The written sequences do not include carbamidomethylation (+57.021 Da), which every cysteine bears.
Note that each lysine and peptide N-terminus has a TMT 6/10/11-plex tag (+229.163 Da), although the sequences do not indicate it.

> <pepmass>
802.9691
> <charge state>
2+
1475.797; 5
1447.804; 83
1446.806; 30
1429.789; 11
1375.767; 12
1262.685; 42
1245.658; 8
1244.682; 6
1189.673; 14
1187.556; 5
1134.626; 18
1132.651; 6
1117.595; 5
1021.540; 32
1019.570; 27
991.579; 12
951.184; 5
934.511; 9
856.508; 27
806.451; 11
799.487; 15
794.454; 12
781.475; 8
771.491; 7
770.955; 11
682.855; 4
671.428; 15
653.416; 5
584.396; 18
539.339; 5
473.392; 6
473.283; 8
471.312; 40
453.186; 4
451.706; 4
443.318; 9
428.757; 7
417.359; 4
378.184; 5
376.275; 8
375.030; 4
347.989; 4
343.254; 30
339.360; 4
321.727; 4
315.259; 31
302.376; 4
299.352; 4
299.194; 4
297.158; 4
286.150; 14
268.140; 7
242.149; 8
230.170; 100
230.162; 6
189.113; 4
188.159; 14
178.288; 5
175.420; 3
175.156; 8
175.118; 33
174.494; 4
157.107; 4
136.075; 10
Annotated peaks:
175.118 → y1 +R
473.283 → y4 +GLQ
806.451 → y7 +GYL
934.511 → y8 +Q
1021.540 → y9 +S
1134.626 → y10 +L
1262.685 → y11 +Q
343.254 → b1 +I
471.312 → b2 +Q
584.396 → b3 +L
671.428 → b4 +S
799.487 → b5 +Q
856.508 → b6 +G
1019.570 → b7 +Y
1132.651 → b8 +L
1189.673 → b9 +G
157.107 → y1-H2O
286.150 → y2-NH3
1117.595 → y10-NH3
1244.682 → y11-H2O
1245.658 → y11-NH3
653.416 → b4-H2O
781.475 → b5-H2O
315.259 → a1
443.318 → a2
771.491 → a5
991.579 → a7
794.454 → parent-NH3 2+
242.149 → QL internal
136.075 → imm. Y
230.170 → cleaved tag
ID: IQLSQGYLGLQR (confident, 99%)
Modifications: only the fixed ones; Elemental formula: C69[13C]4H122N19[15N]O20; Calculated monoisotopic mass: 1603.9249 Da; Error: -0.8 ppm; Bond coverage: 10 of 11; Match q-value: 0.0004; From protein: 2'-5'-oligoadenylate synthase-like protein 1 (Oasl1, Q8VI94); Residues: 379-390; Protein's organism: Mus musculus; Precursor neutral mass: 1603.924 Da; Residues the ladder does not order: L10-Q11

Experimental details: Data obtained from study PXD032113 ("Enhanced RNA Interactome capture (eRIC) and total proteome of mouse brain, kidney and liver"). Species of origin: Mus musculus. Sample conditions: strain: C57BL/6J; genotype: wild type. Digested with trypsin. The experiment used Orbitrap Fusion Lumos as its mass spectrometer.